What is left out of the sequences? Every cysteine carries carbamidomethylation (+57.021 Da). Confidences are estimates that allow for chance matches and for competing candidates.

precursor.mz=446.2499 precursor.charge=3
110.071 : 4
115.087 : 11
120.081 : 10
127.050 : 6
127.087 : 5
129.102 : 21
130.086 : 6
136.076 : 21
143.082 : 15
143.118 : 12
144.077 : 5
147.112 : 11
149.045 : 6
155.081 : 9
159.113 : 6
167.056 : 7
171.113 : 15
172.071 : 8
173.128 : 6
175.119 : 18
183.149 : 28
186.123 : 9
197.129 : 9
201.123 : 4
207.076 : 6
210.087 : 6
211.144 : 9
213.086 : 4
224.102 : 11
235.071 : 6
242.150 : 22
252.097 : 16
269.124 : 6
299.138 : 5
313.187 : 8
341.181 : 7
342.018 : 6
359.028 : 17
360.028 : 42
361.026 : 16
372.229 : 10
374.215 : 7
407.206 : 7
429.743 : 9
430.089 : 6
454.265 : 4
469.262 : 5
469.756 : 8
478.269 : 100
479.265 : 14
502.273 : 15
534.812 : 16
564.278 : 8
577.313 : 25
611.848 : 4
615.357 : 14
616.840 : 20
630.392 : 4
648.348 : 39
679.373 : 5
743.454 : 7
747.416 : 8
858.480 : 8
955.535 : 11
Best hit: NGPLPDKLQQAR
Conf.: 0.99
Competing matches: none
Elemental formula: C57H97N19O18; Calculated mass: 1335.7259 Da; Explained intensity: 37%; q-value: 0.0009; Species: Homo sapiens; Precursor neutral mass: 1335.728 Da; Specificity: one end was not made by the enzyme; Residues whose order the peaks leave open: Q10-A11
Assignments: 144.077 -> a2+, 172.071 -> b2+, 175.119 -> y1+, 252.097 -> b3-NH3+, 269.124 -> b3+, 341.181 -> internal-PDK, 372.229 -> y6++, 374.215 -> y3+, 429.743 -> y7++, 454.265 -> internal-LPDK, 469.262 -> y8-H2O++, 469.756 -> y8-NH3++, 478.269 -> y8++, 479.265 -> b5+, 502.273 -> y4+, 534.812 -> y9++, 611.848 -> y11++, 615.357 -> y5+, 743.454 -> y6+, 858.480 -> y7+, 955.535 -> y8+

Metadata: Proteins were digested with trypsin.